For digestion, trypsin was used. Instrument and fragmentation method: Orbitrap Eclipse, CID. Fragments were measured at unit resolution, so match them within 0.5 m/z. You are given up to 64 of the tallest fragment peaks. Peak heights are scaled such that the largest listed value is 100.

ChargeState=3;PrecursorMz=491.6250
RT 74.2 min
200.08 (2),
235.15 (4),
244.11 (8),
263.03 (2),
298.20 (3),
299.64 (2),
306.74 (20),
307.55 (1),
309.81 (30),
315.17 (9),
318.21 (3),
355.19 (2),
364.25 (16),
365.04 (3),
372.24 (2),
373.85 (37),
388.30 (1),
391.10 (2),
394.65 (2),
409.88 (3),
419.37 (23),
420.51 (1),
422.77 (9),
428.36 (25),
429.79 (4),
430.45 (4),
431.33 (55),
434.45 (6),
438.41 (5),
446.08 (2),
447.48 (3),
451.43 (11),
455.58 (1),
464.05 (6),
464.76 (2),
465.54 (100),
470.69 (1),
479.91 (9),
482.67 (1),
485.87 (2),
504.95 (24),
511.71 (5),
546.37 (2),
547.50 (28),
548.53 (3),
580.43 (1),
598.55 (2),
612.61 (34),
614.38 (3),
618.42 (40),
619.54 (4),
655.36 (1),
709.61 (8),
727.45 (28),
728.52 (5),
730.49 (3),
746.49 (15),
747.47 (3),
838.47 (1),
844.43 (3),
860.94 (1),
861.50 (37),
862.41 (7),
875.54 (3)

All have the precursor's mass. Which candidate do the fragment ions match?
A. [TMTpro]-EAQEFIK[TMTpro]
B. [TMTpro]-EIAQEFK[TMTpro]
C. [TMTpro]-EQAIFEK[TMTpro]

B

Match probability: 99%
Ion assignments:
* 309.81 = b3++
* 364.25 = y3++
* 373.85 = b4++
* 419.37 = y4-H2O++
* 428.36 = y4++
* 438.41 = b5++
* 451.43 = y1
* 464.05 = y5++
* 547.50 = b2
* 548.53 = b2 iso1
* 598.55 = y2
* 618.42 = b3
* 619.54 = b3 iso1
* 727.45 = y3
* 746.49 = b4
* 747.47 = b4 iso1
* 875.54 = b5